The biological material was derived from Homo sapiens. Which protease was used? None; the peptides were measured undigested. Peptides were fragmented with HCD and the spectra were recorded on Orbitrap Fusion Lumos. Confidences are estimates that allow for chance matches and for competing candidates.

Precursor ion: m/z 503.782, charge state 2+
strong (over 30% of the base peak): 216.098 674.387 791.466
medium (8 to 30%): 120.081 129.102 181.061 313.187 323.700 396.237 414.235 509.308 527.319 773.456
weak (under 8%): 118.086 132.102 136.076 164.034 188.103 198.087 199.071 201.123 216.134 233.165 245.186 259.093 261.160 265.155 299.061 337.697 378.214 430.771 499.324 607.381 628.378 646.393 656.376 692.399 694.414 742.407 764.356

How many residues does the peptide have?
9 residues long.

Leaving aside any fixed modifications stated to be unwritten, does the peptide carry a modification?
Nope.

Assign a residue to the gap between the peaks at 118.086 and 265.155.
Difference 147.069, in line with phenylalanine (F) (residue mass 147.068).

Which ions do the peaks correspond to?
y1 = 118.086, y2 = 265.155, y5 = 607.381, y6 = 694.414, y7 = 791.466, y7^2 = 396.237, b2 = 216.098, b7 = 742.407, y7-H2O = 773.456, b2-H2O = 198.087, b2-NH3 = 199.071, a2 = 188.103, internal SK = 216.134, internal LF-CO = 233.165, internal LF = 261.160, internal PSK = 313.187, internal PSKT = 414.235, internal PSKTL = 527.319, internal PSKTLF = 674.387, F immonium = 120.081

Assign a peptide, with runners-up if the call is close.
1. SQPSKTLFV [0.99]

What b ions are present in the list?
b2 and b7.

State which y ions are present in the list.
y1, y2, y5, y6 and y7.